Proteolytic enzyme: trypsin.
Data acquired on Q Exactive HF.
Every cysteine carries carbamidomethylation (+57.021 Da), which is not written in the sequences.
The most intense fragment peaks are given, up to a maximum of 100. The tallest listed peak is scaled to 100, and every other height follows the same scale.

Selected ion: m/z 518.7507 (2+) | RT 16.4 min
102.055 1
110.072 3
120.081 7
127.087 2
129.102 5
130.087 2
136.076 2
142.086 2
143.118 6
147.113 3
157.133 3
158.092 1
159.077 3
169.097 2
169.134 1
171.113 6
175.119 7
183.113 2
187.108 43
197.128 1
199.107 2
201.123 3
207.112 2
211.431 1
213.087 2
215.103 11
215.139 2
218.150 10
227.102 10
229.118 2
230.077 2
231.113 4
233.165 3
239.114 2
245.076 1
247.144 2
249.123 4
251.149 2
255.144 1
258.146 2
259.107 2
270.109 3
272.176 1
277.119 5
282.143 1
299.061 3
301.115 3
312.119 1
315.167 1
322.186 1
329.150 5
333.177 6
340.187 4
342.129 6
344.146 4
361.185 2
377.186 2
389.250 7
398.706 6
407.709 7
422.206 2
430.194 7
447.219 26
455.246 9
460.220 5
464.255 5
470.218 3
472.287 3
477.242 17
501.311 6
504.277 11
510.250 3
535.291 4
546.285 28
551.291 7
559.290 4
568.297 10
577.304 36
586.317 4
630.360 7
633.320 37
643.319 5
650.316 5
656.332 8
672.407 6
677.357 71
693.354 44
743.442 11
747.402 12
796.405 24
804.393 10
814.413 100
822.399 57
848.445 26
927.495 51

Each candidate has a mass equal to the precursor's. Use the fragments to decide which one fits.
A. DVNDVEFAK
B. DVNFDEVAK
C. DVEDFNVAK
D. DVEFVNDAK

Final answer: D, DVEFVNDAK.

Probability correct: 0.99
What each peak is: immonium E (102.055), immonium F (120.081), y1-18 (129.102), y1-17 (130.087), y1 (147.113), a2 (187.108), y2-17 (201.123), b2 (215.103), y2 (218.150), internal NDA (301.115), y3-18 (315.167), y3 (333.177), b3 (344.146), internal FVN (361.185), y4-17 (430.194), y4 (447.219), y5 (546.285), y6 (693.354), y7-18 (804.393), y7 (822.399)
Probable second peptide in the scan: VAIDPELHTVNSTR/3 at m/z 517.94, with b2 (171.113), y1 (175.119), y4 (477.242), y6 (677.357), y7 (814.413), y8 (927.495)